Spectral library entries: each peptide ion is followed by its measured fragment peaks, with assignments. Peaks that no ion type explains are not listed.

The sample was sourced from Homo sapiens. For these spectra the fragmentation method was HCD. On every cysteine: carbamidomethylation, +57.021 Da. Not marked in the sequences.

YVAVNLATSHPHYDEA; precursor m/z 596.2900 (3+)
136.076 61 imm(Y)
143.118 5 internal VA-CO
171.113 5 internal VA
200.139 4 internal NL-CO
201.088 5 y2-H2O
214.119 2 internal VN
219.098 1 y2
228.135 4 internal NL
235.144 100 a2
245.077 3 internal DE
263.139 23 b2
285.156 17 internal AVN
299.173 4 internal NLA
334.178 5 b3
398.239 7 internal AVNL
497.189 2 y4
634.248 3 y5
642.252 2 internal PHYDE
677.807 2 y12++
678.305 2 y12++ M+1
718.339 2 y13-H2O++
731.300 16 y6
762.863 6 y14++
868.364 2 y7
955.394 4 y8
1038.418 1 y9-H2O
1056.437 12 y9
1109.469 2 y10-H2O
1127.473 11 y10
1240.564 3 y11
1354.614 2 y12
Estimated confidence: probable

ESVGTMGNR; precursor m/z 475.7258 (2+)
102.056 9 a1
104.054 5 imm(M)
175.120 29 y1
189.087 16 a2
199.072 36 b2-H2O
217.083 17 b2
239.116 4 y4++
272.136 4 y2-NH3
289.162 5 y2
298.141 16 b3-H2O
309.146 29 y6-H2O++
318.149 25 y6++
329.158 7 y3-NH3
346.184 52 y3
355.162 6 b4-H2O
456.211 5 b5-H2O
460.198 5 y4-NH3
578.273 28 y5
617.284 24 y6-H2O
635.295 100 y6
734.364 24 y7
821.397 5 y8
Estimated confidence: secure

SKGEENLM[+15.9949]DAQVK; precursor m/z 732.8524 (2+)
101.071 7 imm(Q)
129.102 100 y1-H2O
130.086 7 y1-NH3
147.113 23 y1
198.124 8 b2-H2O
199.108 7 b2-NH3
216.134 46 b2
246.181 20 y2
273.158 6 b3
357.216 4 y3-NH3
374.204 4 a4
374.241 5 y3
402.197 14 b4
445.275 19 y4
531.240 11 b5
560.303 10 y5
610.272 4 b11++
689.334 13 y12++
700.853 73 p-CH4SO++
707.337 14 y6
723.841 10 p-H2O++
724.340 18 p-NH3++
934.466 11 y8
1063.505 17 y9
1091.465 12 b10
Estimated confidence: secure

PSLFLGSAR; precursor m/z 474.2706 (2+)
120.082 9 imm(F)
157.098 39 a2
167.082 51 b2-H2O
175.119 27 y1
185.093 47 b2
233.166 6 internal LF-CO
246.158 6 y2
261.160 6 internal LF
280.167 40 b3-H2O
298.178 26 b3
373.188 5 y4-NH3
390.211 48 y4
417.252 19 a4
427.235 5 b4-H2O
445.244 4 b4
503.296 59 y5
650.366 100 y6
763.450 63 y7
850.484 49 y8
Estimated confidence: secure